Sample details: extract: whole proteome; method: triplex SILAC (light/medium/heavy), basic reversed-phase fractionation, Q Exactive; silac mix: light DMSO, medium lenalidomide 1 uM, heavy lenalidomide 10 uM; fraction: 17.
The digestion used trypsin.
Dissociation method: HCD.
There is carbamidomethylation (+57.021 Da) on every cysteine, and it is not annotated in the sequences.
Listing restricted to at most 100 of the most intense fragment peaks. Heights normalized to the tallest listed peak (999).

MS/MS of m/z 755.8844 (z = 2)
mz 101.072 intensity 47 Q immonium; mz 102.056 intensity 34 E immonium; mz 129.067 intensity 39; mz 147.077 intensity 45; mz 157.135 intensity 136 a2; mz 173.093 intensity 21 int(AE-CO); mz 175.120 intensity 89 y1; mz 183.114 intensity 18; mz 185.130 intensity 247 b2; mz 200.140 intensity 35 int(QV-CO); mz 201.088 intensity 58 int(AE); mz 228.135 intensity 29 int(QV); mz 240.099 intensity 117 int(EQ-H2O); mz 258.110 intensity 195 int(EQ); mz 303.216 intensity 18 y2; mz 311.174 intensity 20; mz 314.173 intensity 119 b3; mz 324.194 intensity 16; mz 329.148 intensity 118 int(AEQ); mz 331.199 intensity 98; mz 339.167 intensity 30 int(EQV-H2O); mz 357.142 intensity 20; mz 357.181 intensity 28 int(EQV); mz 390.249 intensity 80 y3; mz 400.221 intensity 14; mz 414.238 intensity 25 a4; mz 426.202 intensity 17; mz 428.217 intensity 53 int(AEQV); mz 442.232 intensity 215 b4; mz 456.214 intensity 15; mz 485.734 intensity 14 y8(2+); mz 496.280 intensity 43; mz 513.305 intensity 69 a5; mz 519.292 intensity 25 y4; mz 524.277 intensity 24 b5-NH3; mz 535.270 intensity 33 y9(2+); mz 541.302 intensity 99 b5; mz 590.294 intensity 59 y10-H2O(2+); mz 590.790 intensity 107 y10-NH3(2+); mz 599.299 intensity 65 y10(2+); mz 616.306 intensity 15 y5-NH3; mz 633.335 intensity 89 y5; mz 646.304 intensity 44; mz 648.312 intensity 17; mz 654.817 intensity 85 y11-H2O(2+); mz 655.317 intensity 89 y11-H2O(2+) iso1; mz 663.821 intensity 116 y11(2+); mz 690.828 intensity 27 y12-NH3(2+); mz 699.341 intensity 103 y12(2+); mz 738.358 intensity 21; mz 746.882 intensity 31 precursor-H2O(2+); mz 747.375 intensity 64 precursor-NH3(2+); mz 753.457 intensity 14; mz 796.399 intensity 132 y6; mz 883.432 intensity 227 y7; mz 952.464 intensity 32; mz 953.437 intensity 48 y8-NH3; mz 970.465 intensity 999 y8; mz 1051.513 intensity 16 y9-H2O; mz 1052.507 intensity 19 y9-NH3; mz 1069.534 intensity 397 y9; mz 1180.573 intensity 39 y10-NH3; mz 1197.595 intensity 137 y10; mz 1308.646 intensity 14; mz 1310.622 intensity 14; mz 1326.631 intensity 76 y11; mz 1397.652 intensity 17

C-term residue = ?
Arginine, symbol R.

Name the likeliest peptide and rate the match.
1. LAEQVSSYNESKR [99%]

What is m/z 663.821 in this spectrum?
For m/z 663.821, the assignment is y11(2+): the last 11 residues (EQVSSYNESKR), charge 2+.